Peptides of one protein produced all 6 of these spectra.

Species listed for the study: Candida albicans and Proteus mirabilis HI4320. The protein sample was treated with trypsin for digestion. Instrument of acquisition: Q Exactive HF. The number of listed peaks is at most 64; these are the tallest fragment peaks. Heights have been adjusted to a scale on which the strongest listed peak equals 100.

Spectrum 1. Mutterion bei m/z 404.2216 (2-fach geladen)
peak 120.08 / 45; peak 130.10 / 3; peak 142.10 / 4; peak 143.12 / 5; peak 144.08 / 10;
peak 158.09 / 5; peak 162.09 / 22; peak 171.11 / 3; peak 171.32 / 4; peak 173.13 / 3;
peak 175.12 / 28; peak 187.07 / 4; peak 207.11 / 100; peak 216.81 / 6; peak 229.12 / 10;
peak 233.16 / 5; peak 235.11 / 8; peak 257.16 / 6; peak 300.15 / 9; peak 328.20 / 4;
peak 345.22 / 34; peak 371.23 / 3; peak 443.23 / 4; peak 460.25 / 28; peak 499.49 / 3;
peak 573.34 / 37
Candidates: {"SFLDAVR": "good"}
Assignments:
120.08,Imm-F
143.12,internal AV-CO
158.09,y1-NH3
171.11,internal AV
175.12,y1
187.07,internal DA
207.11,a2
229.12,internal LD
235.11,b2
257.16,y2-NH3
300.15,internal LDA
328.20,y3-NH3
345.22,y3
443.23,y4-NH3
460.25,y4
573.34,y5

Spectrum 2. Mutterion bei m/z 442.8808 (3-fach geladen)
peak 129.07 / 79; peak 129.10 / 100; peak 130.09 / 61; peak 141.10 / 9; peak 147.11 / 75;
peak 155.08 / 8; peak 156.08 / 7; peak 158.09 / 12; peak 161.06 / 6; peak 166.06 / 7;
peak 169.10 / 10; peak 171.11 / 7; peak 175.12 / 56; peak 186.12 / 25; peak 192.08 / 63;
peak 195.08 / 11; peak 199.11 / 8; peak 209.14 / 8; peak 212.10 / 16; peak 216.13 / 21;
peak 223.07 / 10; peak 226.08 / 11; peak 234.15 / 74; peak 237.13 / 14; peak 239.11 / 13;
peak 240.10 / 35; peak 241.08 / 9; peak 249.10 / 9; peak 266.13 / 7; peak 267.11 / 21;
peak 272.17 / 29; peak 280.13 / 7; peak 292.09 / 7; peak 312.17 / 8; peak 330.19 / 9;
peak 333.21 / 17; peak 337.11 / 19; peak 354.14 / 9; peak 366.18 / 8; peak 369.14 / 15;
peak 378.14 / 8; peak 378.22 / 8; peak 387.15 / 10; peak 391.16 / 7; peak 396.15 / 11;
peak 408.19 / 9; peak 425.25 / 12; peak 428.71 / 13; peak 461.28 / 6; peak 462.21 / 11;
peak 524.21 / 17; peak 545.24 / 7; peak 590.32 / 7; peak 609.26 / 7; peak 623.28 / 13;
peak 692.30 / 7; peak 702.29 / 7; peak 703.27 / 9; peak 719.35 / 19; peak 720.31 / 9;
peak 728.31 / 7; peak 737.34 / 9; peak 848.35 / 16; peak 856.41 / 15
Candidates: {"EQNVHEEQVSK": "firm"}
Assignments:
129.10,y1-H2O
130.09,y1-NH3
147.11,y1
216.13,y2-H2O
234.15,y2
240.10,b2-H2O
241.08,b2-NH3
333.21,y3
354.14,b3-H2O
366.18,internal VHE
369.14,internal EEQ-H2O
378.14,internal HEE-H2O
387.15,internal EEQ
396.15,internal HEE
428.71,y7 2+
461.28,y4
524.21,internal HEEQ
590.32,y5
848.35,b7-H2O
856.41,y7

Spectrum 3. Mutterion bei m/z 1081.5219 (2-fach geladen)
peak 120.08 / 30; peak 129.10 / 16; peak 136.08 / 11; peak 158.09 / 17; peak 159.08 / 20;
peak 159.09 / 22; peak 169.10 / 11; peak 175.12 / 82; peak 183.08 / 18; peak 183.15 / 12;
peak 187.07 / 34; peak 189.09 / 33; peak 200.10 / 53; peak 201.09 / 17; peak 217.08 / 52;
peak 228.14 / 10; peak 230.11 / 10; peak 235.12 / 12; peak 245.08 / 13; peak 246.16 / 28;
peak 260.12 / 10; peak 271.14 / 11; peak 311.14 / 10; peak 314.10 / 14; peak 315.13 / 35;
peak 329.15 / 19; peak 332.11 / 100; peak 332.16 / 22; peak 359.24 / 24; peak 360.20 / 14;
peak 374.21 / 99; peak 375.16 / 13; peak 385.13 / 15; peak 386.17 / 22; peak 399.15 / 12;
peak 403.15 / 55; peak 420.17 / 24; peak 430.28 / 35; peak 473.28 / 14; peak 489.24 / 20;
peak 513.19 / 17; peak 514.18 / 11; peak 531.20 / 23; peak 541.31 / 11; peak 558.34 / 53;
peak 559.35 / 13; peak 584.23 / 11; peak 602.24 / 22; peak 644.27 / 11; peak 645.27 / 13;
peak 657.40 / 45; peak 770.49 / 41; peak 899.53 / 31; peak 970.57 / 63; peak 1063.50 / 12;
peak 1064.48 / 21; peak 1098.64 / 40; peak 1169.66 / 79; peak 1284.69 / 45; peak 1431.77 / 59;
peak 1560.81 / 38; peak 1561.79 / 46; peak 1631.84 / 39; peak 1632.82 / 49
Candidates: {"SEDAQAEFDAQAELVQALAR": "firm"}
Assignments:
120.08,Imm-F
158.09,y1-NH3
159.08,internal DA-CO
175.12,y1
183.08,internal AE-H2O
187.07,internal DA
189.09,a2
200.10,internal AQ
201.09,internal AE
217.08,b2
228.14,internal VQ
245.08,internal ED
246.16,y2
271.14,internal AQA
311.14,internal QAE-H2O
314.10,b3-H2O
315.13,internal DAQ
329.15,internal QAE
332.11,b3
359.24,y3
385.13,b4-H2O
386.17,internal DAQA
403.15,b4
430.28,y4
513.19,b5-H2O
514.18,b5-NH3
531.20,b5
541.31,y5-NH3
558.34,y5
584.23,b6-H2O
602.24,b6
657.40,y6
770.49,y7
899.53,y8
970.57,y9
1098.64,y10
1169.66,y11
1284.69,y12
1431.77,y13
1560.81,y14
1631.84,y15

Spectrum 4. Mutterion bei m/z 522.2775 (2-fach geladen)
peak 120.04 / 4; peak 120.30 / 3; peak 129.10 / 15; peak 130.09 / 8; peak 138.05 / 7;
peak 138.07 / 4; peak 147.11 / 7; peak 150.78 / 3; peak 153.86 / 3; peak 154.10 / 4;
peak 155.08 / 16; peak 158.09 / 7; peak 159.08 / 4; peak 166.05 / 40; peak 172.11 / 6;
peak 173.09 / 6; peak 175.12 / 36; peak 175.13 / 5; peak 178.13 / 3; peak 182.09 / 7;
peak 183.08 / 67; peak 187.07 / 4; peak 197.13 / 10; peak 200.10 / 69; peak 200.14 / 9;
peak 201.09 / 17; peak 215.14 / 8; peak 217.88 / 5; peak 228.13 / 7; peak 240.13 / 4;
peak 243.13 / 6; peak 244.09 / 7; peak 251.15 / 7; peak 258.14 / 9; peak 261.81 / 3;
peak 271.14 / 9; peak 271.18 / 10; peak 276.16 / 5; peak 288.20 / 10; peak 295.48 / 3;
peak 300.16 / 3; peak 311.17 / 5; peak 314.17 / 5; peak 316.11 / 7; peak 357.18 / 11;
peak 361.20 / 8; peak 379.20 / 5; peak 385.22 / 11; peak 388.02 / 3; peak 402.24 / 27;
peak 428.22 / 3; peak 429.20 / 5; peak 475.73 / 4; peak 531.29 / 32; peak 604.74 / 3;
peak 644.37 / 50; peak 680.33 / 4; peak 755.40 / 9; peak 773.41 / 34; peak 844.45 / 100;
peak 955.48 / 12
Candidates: {"AQAEIENIR": "firm"}
Assignments:
158.09,y1-NH3
172.11,a2
173.09,internal AE-CO
175.12,y1
182.09,b2-H2O
183.08,b2-NH3
200.10,b2
200.14,internal NI-CO
201.09,internal AE
215.14,internal EI-CO
228.13,internal NI
243.13,internal EI
244.09,internal EN
271.14,b3
271.18,y2-NH3
288.20,y2
314.17,internal AEI
357.18,internal IEN
385.22,y3-NH3
402.24,y3
531.29,y4
644.37,y5
755.40,y6-H2O
773.41,y6
844.45,y7
955.48,y8-NH3

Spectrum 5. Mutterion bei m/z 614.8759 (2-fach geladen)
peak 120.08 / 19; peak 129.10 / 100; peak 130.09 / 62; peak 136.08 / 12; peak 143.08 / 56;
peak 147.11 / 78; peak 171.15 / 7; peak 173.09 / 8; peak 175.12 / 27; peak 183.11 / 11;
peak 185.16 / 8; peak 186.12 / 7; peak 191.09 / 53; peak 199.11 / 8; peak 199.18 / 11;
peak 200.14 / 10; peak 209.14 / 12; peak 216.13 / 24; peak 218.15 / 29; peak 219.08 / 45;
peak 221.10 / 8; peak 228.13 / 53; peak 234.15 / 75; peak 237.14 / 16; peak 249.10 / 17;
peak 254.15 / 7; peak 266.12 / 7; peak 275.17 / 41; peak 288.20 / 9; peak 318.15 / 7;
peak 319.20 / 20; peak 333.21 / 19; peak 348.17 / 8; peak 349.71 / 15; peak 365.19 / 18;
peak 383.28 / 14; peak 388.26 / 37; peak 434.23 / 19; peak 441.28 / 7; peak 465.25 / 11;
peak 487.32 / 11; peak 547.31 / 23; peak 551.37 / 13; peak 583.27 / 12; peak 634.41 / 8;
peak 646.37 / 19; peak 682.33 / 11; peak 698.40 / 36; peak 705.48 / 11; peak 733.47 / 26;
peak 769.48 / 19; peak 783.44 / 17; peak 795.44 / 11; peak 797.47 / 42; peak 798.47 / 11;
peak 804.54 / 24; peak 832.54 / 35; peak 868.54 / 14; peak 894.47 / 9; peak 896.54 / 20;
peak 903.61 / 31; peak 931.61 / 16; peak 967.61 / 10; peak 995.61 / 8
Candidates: {"LLRPAM[+15.9949]VVVSK": "firm"}
Assignments:
129.10,y1-H2O
130.09,y1-NH3
147.11,y1
199.18,a2
216.13,y2-H2O
234.15,y2
333.21,y3
349.71,b6 2+
383.28,b3
551.37,b5
634.41,b6-CH4SO
698.40,b6
733.47,b7-CH4SO
769.48,a7
797.47,b7
832.54,b8-CH4SO
868.54,a8
896.54,b8
931.61,b9-CH4SO
967.61,a9
995.61,b9
Probably co-isolated: SMVQHVIDTAK, 2+, precursor 614.82. Ions: y2 218.15, b2 219.08, b3 318.15, y3 319.20, y4 434.23, y5 547.31, b5 583.27, y6 646.37, b6 682.33, y7 783.44

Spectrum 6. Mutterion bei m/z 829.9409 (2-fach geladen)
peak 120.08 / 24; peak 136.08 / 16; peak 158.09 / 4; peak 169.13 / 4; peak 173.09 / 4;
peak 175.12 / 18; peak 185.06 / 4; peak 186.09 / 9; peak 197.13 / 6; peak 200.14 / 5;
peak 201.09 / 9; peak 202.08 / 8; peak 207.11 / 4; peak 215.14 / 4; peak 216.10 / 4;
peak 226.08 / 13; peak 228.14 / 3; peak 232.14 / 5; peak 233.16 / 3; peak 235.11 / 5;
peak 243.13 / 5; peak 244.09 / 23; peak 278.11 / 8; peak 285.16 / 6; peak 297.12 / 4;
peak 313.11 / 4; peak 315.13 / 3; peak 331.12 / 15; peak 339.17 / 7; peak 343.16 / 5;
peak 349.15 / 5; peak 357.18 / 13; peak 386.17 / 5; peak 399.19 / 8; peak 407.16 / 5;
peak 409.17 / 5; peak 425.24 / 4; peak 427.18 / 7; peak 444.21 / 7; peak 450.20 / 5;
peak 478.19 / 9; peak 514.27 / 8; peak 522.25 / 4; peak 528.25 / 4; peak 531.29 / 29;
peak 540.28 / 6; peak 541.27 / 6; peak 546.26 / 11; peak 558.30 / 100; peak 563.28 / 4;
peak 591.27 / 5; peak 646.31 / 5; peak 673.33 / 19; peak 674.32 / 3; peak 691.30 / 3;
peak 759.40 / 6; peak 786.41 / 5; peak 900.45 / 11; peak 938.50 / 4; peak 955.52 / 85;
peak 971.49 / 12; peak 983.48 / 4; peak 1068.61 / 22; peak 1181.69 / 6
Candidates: {"FSNELLPVLDNLER": "firm"}
Assignments:
120.08,Imm-F
158.09,y1-NH3
175.12,y1
207.11,a2
235.11,b2
313.11,internal SNE-H2O
331.12,internal SNE
339.17,internal NEL-H2O
349.15,b3
357.18,internal NEL
425.24,internal PVLD
444.21,internal SNEL
450.20,a4
478.19,b4
531.29,y4
563.28,a5
591.27,b5
646.31,y5
759.40,y6
938.50,y8-NH3
955.52,y8
1068.61,y9
1181.69,y10

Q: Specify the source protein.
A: Protein GrpE (grpE, B4F059, Proteus mirabilis).

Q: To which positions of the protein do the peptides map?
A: EQNVHEEQVSK (5-15), SEDAQAEFDAQAELVQALAR (33-52), AQAEIENIR (74-82), FSNELLPVLDNLER (100-113), SFLDAVR (138-144), LLRPAMVVVSK (193-203).

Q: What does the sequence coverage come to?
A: 35% coverage, from 72 of 203 residues.